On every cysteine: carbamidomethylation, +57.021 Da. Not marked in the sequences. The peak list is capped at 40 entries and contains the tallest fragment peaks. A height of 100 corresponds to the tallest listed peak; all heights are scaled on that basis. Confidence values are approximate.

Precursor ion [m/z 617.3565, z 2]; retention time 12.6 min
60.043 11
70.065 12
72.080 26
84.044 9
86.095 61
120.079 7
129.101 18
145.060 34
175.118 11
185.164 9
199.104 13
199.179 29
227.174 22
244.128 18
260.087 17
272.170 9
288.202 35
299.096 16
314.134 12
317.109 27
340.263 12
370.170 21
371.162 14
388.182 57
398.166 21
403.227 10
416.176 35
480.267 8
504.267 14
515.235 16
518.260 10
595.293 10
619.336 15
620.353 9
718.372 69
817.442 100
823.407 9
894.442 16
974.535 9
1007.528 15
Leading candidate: ILLAEVDAHPR (confident)
Chemical formula: C55H92N16O16
Monoisotopic mass: 1232.6877 Da
Intensity explained: 30%
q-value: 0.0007
Stretches of unproven order: E5-V6, A8-H9
Identified fragments: 175.12 [y_1], 272.17 [y_2], 480.27 [y_4], 595.29 [y_5], 823.41 [y_7], 894.44 [y_8], 1007.53 [y_9], 504.27 [y_9 2+], 227.17 [b_2], 340.26 [b_3], 199.18 [a_2], 70.07 [imm(P)], 72.08 [imm(V)], 84.04 [imm(E-H2O)], 86.10 [imm(L/I)]
Probable co-eluting peptide: SGDGVVTVDDLR, 2+, precursor 616.81. Ions: 145.06 [b_2], 260.09 [b_3], 288.20 [y_2], 317.11 [b_4], 403.23 [y_3], 416.18 [b_5], 718.37 [y_6], 817.44 [y_7]

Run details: Biological source: Sus scrofa domesticus. Conditions of this sample: strain: Large White x Landrace crossbred sows; time: day 6 after onset of estrus or insemination; method: Agilent 6550 Q-TOF, reversed-phase C18, positive ESI, auto MS/MS. Proteolysis: trypsin. Fragmentation by CID.